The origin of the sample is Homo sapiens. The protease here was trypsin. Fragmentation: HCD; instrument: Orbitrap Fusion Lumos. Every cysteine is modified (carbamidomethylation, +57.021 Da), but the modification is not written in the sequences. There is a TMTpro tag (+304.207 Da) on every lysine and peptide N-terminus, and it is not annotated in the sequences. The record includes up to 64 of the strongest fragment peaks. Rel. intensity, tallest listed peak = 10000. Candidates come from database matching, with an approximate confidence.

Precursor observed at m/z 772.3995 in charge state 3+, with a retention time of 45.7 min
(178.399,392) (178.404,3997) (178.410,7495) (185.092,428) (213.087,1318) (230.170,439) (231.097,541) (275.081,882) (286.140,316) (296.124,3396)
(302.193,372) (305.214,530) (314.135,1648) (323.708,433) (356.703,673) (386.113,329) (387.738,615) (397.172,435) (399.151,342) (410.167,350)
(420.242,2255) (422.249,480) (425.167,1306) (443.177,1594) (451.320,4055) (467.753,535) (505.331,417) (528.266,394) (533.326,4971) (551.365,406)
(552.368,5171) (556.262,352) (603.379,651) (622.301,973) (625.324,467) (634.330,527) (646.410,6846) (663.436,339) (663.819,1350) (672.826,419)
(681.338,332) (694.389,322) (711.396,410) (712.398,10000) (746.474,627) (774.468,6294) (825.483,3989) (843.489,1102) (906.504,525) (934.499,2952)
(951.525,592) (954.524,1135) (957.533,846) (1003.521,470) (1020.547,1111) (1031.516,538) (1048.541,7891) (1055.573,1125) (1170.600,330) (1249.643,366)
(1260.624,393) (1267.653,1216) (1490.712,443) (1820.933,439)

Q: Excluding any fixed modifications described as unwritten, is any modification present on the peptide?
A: Modifications to report: none.

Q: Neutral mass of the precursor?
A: 2314.177 Da, obtained as 3 × (m/z − 1.00728).

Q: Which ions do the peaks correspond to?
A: 451.320 is y1, 552.368 is y2, 712.398 is y3, 356.703 is y3++, 825.483 is y4, 954.524 is y5, 1055.573 is y6, 1170.600 is y7, 1267.653 is y8, 634.330 is y8++, 420.242 is b1, 533.326 is b2, 646.410 is b3, 774.468 is b4, 934.499 is b5, 1048.541 is b6, 1260.624 is b8, 1490.712 is b10, 694.389 is y3-H2O, 1249.643 is y8-H2O, 625.324 is y8-H2O++, 1031.516 is b6-NH3, 505.331 is a2, 746.474 is a4, 906.504 is a5, 1020.547 is a6, 185.092 is internal-PD-CO, 213.087 is internal-PD, 231.097 is internal-TE, 275.081 is internal-CN, 296.124 is internal-PDT-H2O, 314.135 is internal-PDT, 443.177 is internal-PDTE, 556.262 is internal-PDTEI, 305.214 is intact tag

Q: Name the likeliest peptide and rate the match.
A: DILQCNPDTEICTK [99%]

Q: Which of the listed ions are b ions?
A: b1, b2, b3, b4, b5, b6, b8 and b10.

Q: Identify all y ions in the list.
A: y1, y2, y3, y4, y5, y6, y7 and y8.

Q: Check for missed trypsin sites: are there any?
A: The peptide contains none.

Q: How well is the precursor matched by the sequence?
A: Error -1.2 ppm vs. calculated m/z 772.4004.